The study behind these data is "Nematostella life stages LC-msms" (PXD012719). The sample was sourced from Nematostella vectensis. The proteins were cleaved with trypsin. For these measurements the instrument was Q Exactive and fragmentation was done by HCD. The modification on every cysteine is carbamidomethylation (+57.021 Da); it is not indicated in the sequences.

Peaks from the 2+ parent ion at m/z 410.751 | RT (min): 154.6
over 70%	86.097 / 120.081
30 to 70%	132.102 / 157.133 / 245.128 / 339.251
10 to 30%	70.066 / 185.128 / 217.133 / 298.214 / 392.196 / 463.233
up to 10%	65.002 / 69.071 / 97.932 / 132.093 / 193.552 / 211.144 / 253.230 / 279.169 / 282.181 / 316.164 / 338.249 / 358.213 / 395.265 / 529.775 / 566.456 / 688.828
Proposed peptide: AIIPFFI, probability 90%; else AILPFFI, probability 5%
Leucine and isoleucine cannot be told apart here.
Formula: C44H65N7O8; Calculated monoisotopic mass: 819.4895 Da; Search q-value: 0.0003; Measured neutral mass: 819.487 Da; Residues the ladder does not order: A1-I2
Peak labels for the first candidate:
132.102: y1+ +I
279.169: y2+ +F
185.128: b2+ +AI
298.214: b3+ +I
395.265: b4+ +P
157.133: a2+
211.144: internal IP
217.133: internal PF-CO
245.128: internal PF
358.213: internal IPF
392.196: internal PFF
70.066: imm(P)
86.097: imm(L/I)
120.081: imm(F)